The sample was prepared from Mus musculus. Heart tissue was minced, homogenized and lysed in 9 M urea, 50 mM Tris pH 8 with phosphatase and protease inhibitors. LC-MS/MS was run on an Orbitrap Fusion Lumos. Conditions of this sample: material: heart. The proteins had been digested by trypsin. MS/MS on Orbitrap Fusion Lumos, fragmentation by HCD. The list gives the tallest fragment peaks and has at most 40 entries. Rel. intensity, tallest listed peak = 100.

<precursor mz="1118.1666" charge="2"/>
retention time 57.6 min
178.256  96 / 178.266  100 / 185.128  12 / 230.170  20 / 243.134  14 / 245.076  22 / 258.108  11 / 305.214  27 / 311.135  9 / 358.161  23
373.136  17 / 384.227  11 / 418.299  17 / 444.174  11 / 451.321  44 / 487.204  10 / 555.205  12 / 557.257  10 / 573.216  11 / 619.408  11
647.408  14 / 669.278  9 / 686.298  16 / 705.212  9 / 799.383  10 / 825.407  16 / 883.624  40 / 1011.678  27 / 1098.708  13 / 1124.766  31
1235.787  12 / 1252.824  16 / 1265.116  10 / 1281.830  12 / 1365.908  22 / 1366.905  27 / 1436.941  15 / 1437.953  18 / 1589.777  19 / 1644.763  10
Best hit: IEDEQALALQLQK(tmtpro)K(tmtpro) (99%)
Modified residues: a TMTpro tag on K13 and a TMTpro tag on K14
Elemental formula: C87[13C]14H173N21[15N]4O30
Mass error: +2.5 ppm
Cleavages seen: 11 of 13
Protein match: Myosin-6 (Myh6, Q02566)
Precursor neutral mass: 2234.319 Da
Marked peaks:
ion	m/z
b2	243.13
cleaved tag	305.21
b3	358.16
internal DEQ	373.14
internal QALA	384.23
internal DEQA	444.17
y1	451.32
b4	487.20
b6-17	669.28
b6	686.30
b7	799.38
y2	883.62
y3	1011.68
y4	1124.77
y5-17	1235.79
y5	1252.82
y6	1365.91
y6 M+1	1366.91
y7	1436.94
y7 M+1	1437.95